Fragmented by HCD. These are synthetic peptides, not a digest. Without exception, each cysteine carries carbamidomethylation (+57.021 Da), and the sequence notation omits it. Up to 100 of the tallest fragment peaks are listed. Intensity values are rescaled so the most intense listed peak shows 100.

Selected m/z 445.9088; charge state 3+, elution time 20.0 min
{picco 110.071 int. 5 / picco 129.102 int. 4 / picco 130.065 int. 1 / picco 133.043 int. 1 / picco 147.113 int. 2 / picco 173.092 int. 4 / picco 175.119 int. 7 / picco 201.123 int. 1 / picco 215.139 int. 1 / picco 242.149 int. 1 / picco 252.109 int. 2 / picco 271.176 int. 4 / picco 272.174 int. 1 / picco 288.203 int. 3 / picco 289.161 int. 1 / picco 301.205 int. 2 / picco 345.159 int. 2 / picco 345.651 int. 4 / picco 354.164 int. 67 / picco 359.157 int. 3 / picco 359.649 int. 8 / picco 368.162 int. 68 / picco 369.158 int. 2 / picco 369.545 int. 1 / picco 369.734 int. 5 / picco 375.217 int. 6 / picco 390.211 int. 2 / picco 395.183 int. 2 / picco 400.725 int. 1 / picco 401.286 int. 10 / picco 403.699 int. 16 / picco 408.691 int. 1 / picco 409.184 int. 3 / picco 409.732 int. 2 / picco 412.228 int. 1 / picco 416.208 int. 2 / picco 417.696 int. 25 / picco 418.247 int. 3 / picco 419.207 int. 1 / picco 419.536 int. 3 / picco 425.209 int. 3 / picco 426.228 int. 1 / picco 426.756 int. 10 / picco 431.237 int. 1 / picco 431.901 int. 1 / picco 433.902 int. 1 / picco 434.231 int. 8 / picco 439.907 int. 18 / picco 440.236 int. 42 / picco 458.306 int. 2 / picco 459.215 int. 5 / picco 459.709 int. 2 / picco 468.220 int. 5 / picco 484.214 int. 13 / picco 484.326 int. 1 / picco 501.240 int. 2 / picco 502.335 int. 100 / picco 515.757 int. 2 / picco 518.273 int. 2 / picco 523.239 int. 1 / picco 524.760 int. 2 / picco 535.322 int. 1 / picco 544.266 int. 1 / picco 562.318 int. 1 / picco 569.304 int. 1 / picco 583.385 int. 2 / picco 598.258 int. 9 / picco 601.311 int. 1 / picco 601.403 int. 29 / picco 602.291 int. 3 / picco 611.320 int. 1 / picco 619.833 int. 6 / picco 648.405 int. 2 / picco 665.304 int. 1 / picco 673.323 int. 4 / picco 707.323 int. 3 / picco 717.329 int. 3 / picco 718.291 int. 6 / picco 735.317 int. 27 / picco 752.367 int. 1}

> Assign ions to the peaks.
{"y1": 175.12, "y2": 288.20, "y3": 401.29, "y4": 502.34, "y5": 601.40, "y5(2+)": 301.21, "y6(2+)": 369.73, "y7(2+)": 426.76, "y9(2+)": 562.32, "y9(3+)": 375.22, "y10(2+)": 619.83, "b4": 484.21, "b5": 598.26, "b6": 735.32, "b6(2+)": 368.16, "b7(2+)": 417.70, "b8(2+)": 468.22, "b9(2+)": 524.76, "y2-17": 271.18, "y4-18": 484.33, "y7-17(2+)": 418.25, "y10-17(2+)": 611.32, "b6-17": 718.29, "b6-18(2+)": 359.16, "b6-17(2+)": 359.65, "b7-18(2+)": 408.69, "b7-17(2+)": 409.18, "b8-18(2+)": 459.22, "b8-17(2+)": 459.71, "b9-18(2+)": 515.76, "a6": 707.32, "precursor-18(3+)": 439.91, "precursor-17(3+)": 440.24, "internal VT": 201.12, "internal TI": 215.14, "internal NH": 252.11, "internal RDNH": 523.24, "imm(H)": 110.07}

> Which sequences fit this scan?
PDRDNHVTIIR, 99%